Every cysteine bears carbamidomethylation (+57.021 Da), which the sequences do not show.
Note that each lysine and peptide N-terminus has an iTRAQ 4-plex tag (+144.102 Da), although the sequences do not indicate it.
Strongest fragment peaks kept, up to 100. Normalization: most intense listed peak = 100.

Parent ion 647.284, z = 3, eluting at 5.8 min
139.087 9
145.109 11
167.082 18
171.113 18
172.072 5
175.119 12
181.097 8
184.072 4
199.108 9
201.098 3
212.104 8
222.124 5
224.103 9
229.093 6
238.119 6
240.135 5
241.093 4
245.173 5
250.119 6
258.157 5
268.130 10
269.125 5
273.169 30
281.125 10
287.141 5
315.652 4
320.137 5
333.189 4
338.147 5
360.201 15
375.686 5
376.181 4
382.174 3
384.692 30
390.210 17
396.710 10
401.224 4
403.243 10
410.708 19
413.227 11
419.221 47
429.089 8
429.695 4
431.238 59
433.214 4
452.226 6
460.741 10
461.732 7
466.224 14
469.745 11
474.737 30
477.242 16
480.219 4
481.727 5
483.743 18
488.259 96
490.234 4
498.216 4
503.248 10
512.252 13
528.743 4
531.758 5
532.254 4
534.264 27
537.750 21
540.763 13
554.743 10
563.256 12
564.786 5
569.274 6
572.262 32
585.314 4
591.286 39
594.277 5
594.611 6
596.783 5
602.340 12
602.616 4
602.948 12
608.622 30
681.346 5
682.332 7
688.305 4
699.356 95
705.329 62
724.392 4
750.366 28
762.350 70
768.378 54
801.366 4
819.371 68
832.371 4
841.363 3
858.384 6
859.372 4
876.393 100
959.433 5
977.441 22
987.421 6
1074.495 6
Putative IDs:
1. QSAGPNS[+79.9663]PTGGGGGGGSGGTR 99%
PTMs: phosphorylation on S7
Chemical formula: C69[13C]3H119N27[15N]O33P
Protein match: Zinc finger SWIM domain-containing protein 8 (ZSWIM8, A7E2V4)
Annotated peaks: 175.12 (y1), 333.19 (y3), 390.21 (y4), 477.24 (y5), 534.26 (y6), 591.29 (y7), 705.33 (y9), 762.35 (y10), 819.37 (y11), 876.39 (y12), 977.44 (y13), 1074.50 (y14), 537.75 (y14^2), 273.17 (b1), 360.20 (b2), 431.24 (b3), 488.26 (b4), 585.31 (b5), 699.36 (b6), 258.16 (y2-H2O), 287.14 (y7-H2O^2), 315.65 (y8-H2O^2), 688.31 (y9-NH3), 801.37 (y11-H2O), 858.38 (y12-H2O), 859.37 (y12-NH3), 429.70 (y12-H2O^2), 959.43 (y13-H2O), 480.22 (y13-H2O^2), 528.74 (y14-H2O^2), 572.26 (y15-H3PO4^2), 413.23 (b3-H2O), 681.35 (b6-H2O), 682.33 (b6-NH3), 768.38 (b7-H3PO4), 245.17 (a1), 403.24 (a3), 171.11 (int(PT-CO)), 172.07 (int(GGG)), 181.10 (int(PT-H2O)), 199.11 (int(PT)), 212.10 (int(PN)), 229.09 (int(GGGG)), 269.13 (int(GPN)), 145.11 (intact tag)

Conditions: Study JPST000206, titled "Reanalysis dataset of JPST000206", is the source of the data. The sample was obtained from Homo sapiens. Conditions of this sample: strain: HCT116; material: cells; extract: IMAC phosphopeptide enrichment; itraq mix: metastatic clone (116, 117) and non-metastatic parent clone (114, 115). Proteins were cut into peptides with trypsin. Spectra from LTQ Orbitrap Velos.